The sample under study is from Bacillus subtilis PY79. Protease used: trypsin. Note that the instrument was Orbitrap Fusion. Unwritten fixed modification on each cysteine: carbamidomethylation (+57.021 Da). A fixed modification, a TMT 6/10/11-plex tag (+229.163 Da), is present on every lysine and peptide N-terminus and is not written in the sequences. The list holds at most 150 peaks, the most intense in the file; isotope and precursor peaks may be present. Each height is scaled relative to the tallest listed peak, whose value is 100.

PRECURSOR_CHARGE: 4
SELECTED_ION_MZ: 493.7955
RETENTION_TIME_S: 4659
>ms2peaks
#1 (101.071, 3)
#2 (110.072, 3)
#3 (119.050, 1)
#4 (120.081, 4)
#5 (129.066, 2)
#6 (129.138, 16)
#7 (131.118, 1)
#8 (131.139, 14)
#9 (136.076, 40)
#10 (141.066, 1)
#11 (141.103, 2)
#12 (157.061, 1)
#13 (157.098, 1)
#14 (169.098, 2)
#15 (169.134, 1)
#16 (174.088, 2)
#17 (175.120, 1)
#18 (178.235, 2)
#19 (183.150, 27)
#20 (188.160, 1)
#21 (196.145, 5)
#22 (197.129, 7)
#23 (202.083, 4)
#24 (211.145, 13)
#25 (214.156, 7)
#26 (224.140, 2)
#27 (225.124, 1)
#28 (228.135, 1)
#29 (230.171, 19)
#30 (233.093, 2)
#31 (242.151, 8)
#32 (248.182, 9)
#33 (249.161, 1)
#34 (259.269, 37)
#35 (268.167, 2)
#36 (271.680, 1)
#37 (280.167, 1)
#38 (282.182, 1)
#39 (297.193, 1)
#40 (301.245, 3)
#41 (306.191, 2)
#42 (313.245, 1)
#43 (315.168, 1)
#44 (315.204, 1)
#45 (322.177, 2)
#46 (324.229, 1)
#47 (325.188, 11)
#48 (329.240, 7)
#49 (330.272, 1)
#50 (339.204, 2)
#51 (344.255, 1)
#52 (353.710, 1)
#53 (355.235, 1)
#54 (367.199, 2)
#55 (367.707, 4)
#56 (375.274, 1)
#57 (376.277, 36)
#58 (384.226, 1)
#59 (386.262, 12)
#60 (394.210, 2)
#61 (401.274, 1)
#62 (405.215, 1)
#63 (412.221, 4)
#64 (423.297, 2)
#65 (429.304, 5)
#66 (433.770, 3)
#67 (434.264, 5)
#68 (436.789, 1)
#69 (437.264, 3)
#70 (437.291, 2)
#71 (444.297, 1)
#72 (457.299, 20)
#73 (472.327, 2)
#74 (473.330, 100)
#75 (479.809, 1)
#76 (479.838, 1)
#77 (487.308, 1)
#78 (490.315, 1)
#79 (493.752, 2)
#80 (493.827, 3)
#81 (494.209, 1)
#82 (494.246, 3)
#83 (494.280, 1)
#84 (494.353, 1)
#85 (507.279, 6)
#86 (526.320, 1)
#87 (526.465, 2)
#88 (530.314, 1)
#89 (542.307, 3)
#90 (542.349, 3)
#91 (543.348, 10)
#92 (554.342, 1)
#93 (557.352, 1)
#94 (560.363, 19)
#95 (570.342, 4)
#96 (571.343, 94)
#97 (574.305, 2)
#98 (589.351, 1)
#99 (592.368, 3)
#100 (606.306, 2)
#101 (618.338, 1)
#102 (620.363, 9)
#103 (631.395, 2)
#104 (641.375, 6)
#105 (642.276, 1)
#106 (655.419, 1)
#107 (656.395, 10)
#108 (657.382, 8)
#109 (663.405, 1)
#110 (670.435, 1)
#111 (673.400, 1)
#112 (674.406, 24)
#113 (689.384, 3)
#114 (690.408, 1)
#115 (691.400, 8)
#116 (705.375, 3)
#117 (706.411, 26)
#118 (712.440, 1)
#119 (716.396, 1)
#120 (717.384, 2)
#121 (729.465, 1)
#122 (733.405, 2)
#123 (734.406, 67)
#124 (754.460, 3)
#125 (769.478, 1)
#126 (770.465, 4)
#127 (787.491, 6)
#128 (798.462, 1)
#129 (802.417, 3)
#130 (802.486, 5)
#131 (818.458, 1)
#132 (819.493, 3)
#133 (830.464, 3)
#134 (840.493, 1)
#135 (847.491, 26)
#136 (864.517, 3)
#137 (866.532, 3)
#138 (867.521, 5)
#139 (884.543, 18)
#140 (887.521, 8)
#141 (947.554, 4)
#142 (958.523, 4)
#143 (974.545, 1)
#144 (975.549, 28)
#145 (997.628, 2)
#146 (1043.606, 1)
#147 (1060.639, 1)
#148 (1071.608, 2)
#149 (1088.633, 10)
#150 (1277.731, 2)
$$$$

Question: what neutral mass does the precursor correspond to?
1971.153 Da, which is the difference m/z − 1.00728 multiplied by 4.

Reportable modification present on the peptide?
None.

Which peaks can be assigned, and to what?
mz,ion
376.277,y1
473.330,y2
560.363,y3
674.406,y4
787.491,y5
884.543,y6
997.628,y7
329.240,b1
386.262,b2
457.299,b3
571.343,b4
734.406,b5
847.491,b6
975.549,b7
1088.633,b8
542.349,y3-H2O
271.680,y3-H2O++
656.395,y4-H2O
657.382,y4-NH3
769.478,y5-H2O
770.465,y5-NH3
866.532,y6-H2O
867.521,y6-NH3
433.770,y6-H2O++
434.264,y6-NH3++
490.315,y7-H2O++
554.342,y8-H2O++
716.396,b5-H2O
717.384,b5-NH3
830.464,b6-NH3
958.523,b7-NH3
1071.608,b8-NH3
301.245,a1
429.304,a3
543.348,a4
706.411,a5
819.493,a6
947.554,a7
1060.639,a8
129.066,internal GA
174.088,internal NS-CO
183.150,internal LP-CO
202.083,internal NS
211.145,internal LP
214.156,internal LQ-CO
228.135,internal IN
242.151,internal LQ
315.168,internal INS
324.229,internal LPI
325.188,internal PIN
339.204,internal QLP
355.235,internal LQL
405.215,internal YLQ
412.221,internal PINS
101.071,imm(Q)
136.076,imm(Y)
230.171,cleaved tag
129.138,reporter ion
131.139,reporter ion

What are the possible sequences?
1. VGANYLQLPINSPK (99%)